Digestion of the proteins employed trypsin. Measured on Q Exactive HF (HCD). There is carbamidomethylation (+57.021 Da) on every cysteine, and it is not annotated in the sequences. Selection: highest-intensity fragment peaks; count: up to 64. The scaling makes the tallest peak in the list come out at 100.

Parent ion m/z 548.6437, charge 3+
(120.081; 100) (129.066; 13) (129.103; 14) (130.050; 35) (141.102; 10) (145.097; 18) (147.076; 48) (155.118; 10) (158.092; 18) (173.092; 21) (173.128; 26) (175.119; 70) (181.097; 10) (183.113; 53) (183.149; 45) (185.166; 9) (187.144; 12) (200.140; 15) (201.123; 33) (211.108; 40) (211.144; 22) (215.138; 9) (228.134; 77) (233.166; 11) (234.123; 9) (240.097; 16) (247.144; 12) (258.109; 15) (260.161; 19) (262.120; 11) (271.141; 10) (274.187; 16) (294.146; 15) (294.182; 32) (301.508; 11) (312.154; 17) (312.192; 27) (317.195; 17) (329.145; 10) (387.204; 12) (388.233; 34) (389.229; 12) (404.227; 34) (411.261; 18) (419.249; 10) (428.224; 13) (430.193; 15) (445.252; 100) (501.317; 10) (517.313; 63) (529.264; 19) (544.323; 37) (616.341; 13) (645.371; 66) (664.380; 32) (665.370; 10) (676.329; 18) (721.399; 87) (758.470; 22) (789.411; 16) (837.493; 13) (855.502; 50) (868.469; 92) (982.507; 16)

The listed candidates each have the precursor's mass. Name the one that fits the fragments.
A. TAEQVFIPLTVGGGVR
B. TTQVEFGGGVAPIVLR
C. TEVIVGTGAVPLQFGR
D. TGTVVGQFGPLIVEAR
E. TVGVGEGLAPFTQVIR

The answer is A.

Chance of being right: 99%
Ion assignments: 445.252 y5, 120.081 immonium F, 868.469 b8-H2O, 228.134 internal QV, 175.119 y1, 645.371 y7, 183.113 internal TV-H2O, 855.502 y9, 183.149 internal IP-CO, 544.323 y6, 388.233 y4, 201.123 internal TV, 294.182 internal PLT-H2O, 312.192 internal PLT, 173.128 internal TV-CO, 211.144 internal IP, 173.092 b2, 529.264 b5, 145.097 a2, 158.092 y1-NH3, 676.329 b6, 411.261 internal PLTV, 789.411 b7, 240.097 internal EQ-H2O, 274.187 y2, 430.193 b4, 200.140 internal QV-CO, 258.109 internal EQ, 837.493 y9-H2O, 428.224 y5-NH3, 187.144 internal LT-CO, 247.144 internal VF, 271.141 internal VGGG, 419.249 y9-H2O++, 329.145 internal AEQ, 215.138 internal LT